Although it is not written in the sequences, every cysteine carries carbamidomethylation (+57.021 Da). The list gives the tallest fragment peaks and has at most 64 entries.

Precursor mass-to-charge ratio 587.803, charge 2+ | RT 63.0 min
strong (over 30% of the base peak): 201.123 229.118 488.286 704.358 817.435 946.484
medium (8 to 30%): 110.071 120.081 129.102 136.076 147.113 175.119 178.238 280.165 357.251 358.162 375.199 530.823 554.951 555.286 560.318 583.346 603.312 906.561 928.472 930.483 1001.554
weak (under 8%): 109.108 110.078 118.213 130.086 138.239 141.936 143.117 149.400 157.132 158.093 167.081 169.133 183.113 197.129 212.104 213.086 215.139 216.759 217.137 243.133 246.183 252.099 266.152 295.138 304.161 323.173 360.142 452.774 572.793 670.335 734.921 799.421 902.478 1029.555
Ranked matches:
#1 DLELTDLAER [99%]
Modifications: none | Chemical formula: C49H83N13O20 | Theoretical neutral mass: 1173.5877 Da | Share of listed intensity explained: 57% | Cleavages seen: 8 of 9 | Protein's organism: Mus musculus | Neutral mass: 1173.591 Da | Residues whose order the peaks leave open: D1-L2
Fragment matches: 158.093 [y1-NH3] | 175.119 [y1] | 197.129 [LT-H2O internal] | 201.123 [a2] | 215.139 [LT internal] | 229.118 [b2] | 243.133 [LE internal] | 304.161 [y2] | 358.162 [b3] | 375.199 [y3] | 488.286 [y4] | 603.312 [y5] | 704.358 [y6] | 799.421 [y7-H2O] | 817.435 [y7] | 928.472 [y8-H2O] | 946.484 [y8]

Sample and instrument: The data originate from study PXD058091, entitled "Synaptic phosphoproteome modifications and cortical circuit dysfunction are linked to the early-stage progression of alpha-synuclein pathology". The sample was prepared from Mus musculus. Sample conditions: strain: C57; material: sensorimotor cortex homogenate; treatment: alpha-synuclein preformed fibrils; time: 3 months post-injection; extract: phosphopeptide enrichment (PolyMAC). The peptides result from digestion with trypsin. The peptide ions were fragmented by HCD; the mass spectrometer was Orbitrap Fusion Lumos.